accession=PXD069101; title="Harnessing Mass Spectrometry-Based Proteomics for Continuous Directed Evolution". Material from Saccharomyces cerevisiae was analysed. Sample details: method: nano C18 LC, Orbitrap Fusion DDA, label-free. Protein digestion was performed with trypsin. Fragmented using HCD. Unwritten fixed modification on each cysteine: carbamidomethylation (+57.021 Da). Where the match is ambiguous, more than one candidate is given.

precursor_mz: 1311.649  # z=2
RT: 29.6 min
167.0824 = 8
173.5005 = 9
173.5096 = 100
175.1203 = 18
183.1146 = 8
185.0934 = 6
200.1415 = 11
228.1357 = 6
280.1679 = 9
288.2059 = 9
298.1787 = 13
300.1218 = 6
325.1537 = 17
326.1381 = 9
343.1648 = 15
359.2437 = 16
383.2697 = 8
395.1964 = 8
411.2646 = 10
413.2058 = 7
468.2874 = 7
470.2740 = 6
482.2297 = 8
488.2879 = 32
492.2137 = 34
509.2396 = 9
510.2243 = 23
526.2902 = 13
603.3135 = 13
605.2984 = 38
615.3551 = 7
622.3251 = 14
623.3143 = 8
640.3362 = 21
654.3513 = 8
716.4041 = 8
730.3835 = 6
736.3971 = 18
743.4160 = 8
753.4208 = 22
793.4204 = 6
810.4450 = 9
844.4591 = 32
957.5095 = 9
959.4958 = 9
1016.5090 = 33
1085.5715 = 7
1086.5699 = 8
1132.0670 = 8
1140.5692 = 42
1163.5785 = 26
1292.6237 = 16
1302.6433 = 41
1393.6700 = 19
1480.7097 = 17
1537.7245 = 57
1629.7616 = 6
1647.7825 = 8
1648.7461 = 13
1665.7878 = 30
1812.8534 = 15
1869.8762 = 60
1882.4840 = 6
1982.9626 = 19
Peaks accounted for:
  167.08 internal-PS-18
  175.12 y1
  185.09 internal-PS
  200.14 a2
  228.14 b2
  280.17 internal-PSL-18
  288.21 y2
  298.18 internal-PSL
  300.12 internal-DPS
  325.15 b3-18
  326.14 b3-17
  343.16 b3
  359.24 y3
  411.26 internal-PSLL
  413.21 internal-DPSL
  468.29 internal-PSLLG
  470.27 y4-18
  488.29 y4
  509.24 b5-18
  510.22 b5-17
  603.31 y5
  615.36 internal-PSLLGF
  622.33 b6-18
  623.31 b6-17
  640.34 b6
  716.40 y6
  736.40 b7-17
  753.42 b7
  793.42 b8-17
  810.45 b8
  844.46 y7
  957.51 b9
  959.50 y8
  1016.51 y9
  1085.57 b10
  1086.57 b10 M+1
  1132.07 y21-17^2
  1140.57 y21^2
  1163.58 y10
  1292.62 y11
  1302.64 parent-18^2
  1393.67 y12
  1480.71 y13
  1537.72 y14
  1647.78 y15-18
  1648.75 y15-17
  1665.79 y15
  1812.85 y16
  1869.88 y17
  1982.96 y18
Ranking:
#1 QVDPSLLGFQGSTEFGDQLDEALR (prob. 99%)
Mods: none
Elemental formula: C114H176N30O41
Intensity explained: 76%
Protein: Carbamoyl phosphate synthase arginine-specific large chain (CPA2, P03965)
Organism: Saccharomyces cerevisiae